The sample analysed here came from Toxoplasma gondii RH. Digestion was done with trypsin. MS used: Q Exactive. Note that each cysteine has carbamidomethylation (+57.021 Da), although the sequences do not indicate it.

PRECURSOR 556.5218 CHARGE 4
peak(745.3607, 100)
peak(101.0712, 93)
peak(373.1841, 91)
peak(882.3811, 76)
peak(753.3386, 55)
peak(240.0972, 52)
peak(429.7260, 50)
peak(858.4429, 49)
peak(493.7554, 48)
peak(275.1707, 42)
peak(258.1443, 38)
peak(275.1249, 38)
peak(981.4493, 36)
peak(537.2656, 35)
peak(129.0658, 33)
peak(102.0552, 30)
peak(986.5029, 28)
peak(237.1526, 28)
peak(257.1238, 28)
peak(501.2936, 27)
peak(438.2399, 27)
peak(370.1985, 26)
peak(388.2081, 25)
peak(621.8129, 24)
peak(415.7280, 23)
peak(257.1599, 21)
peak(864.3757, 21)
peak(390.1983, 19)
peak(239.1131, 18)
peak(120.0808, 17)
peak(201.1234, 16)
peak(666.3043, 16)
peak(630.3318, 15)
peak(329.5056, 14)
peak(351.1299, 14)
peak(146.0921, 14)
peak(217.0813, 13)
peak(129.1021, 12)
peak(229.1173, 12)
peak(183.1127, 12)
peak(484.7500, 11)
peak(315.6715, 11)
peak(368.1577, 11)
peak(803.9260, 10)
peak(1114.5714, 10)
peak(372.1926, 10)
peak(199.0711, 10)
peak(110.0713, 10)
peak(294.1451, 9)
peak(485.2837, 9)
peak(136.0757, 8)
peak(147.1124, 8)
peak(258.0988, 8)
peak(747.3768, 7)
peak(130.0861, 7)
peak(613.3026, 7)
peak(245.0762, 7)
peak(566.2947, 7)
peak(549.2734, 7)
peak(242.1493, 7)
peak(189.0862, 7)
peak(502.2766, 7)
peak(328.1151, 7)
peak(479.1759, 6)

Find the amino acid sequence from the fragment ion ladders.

Precursor m/z 556.5218, charge 4+, neutral mass 2222.058 Da.

y series, C-terminal residue first, counted from water plus a proton (19.018):
y1 147.1124: +128.0946 = K
y2 275.1707: +128.0583 = Q
y3 390.1983: +115.0276 = D
y4 537.2656: +147.0673 = F
y5 666.3043: +129.0387 = E
y6 753.3386: +87.0343 = S
y7 882.3811: +129.0425 = E
y8 981.4493: +99.0682 = V
Intact peptide (MH+) less the final y ion: 1241.62 = an unresolved gap

b ions, from the N-terminus, starting at a proton (1.007):
b2 275.1249: +274.1176 = tentatively H + H
b3 388.2081: +113.0832 = L/I
b4 501.2936: +113.0855 = L/I
b5 630.3318: +129.0382 = E
b6 745.3607: +115.0289 = D
b7 858.4429: +113.0822 = L/I
b8 986.5029: +128.0600 = Q
b9 1114.5714: +128.0685 = Q

Joining the ladders at b 1114.5714 and y 981.4493: 128.05 = Q

Partial sequence: {274.1176}LLEDLQQQVESEFDQK. L is written for L/I.

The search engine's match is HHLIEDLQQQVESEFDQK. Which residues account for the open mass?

- HH: calculated 274.118, observed 274.1176
Whole peptide: calculated 2222.060 Da, measured 2222.058.

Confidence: very strong
Peak labels: Imm-Q (101.0712) | Imm-E (102.0552) | Imm-H (110.0713) | Imm-F (120.0808) | y1-H2O (129.1021) | y1-NH3 (130.0861) | y1 (147.1124) | internal-ES-CO (189.0862) | internal-ES-H2O (199.0711) | internal-DL-CO (201.1234) | internal-ES (217.0813) | internal-DL (229.1173) | internal-LQ (242.1493) | internal-ED (245.0762) | internal-QQ (257.1238) | y2-H2O (257.1599) | y2-NH3 (258.1443) | b2 (275.1249) | y2 (275.1707) | b5^2 (315.6715) | b8^3 (329.5056) | b3-H2O (370.1985) | b9^3 (372.1926) | b6^2 (373.1841) | b3 (388.2081) | y3 (390.1983) | b7^2 (429.7260) | internal-SEFD (479.1759) | b8-H2O^2 (484.7500) | b8^2 (493.7554) | b4 (501.2936) | y4 (537.2656) | b9-NH3^2 (549.2734) | b10-NH3^2 (613.3026) | b10^2 (621.8129) | b5 (630.3318) | y5 (666.3043) | b6 (745.3607) | y6 (753.3386) | b7 (858.4429) | y7-H2O (864.3757) | y7 (882.3811) | y8 (981.4493) | b8 (986.5029) | b9 (1114.5714)